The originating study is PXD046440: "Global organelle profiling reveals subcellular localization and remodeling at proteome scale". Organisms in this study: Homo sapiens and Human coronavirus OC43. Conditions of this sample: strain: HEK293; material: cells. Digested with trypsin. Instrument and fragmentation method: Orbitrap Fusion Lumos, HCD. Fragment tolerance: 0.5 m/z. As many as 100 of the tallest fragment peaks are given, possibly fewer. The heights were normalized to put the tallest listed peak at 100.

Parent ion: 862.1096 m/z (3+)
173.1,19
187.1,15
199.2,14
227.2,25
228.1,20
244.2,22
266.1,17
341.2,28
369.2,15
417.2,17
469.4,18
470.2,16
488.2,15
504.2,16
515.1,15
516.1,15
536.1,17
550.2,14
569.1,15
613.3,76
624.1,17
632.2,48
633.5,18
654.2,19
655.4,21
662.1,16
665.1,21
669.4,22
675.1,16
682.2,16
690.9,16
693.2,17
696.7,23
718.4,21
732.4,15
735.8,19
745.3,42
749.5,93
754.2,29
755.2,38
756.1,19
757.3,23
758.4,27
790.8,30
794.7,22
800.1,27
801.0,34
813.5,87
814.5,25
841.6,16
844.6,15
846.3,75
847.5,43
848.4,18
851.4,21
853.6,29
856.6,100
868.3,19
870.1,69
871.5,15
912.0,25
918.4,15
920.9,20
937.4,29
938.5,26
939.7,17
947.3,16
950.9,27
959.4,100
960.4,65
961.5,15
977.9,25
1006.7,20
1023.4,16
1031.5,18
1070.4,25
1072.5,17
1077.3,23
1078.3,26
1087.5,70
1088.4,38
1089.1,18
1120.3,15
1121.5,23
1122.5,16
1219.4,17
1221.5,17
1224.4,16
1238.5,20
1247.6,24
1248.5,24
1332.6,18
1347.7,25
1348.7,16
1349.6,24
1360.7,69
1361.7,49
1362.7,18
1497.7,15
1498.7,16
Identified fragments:
mz,ion
187.1,b(2)
417.2,y(3)
504.2,y(4)
624.1,b(11)++
632.2,y(5)
669.4,y(11)++
745.3,y(6)
749.5,b(13)++
754.2,y(13)++
813.5,b(14)++
846.3,y(7)
870.1,b(15)++
959.4,y(8)
960.4,y(8) isotope
1077.3,b(9)
1087.5,y(9)
1088.4,y(9) isotope
1224.4,y(10)
1247.6,b(11)
1360.7,b(12)
1361.7,b(12) isotope
1497.7,b(13)
1498.7,b(13) isotope
Potential peptides:
#1 ADELYDRVDGLLHQLTLQSNQR	99%
PTMs: none
Molecular formula: C110H178N34O38
Calculated monoisotopic mass: 2583.3041 Da
Precursor mass error: +1.1 ppm
Intensity explained: 37%
Backbone bonds with an ion: 11 of 21
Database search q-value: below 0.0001
Source protein: Puratrophin-1 (PLEKHG4, Q58EX7)
Protein positions: 424-445
Protein's organism: Homo sapiens
Order not shown by the fragments: A1-D2, E3-D9, G10-L11, N20-R22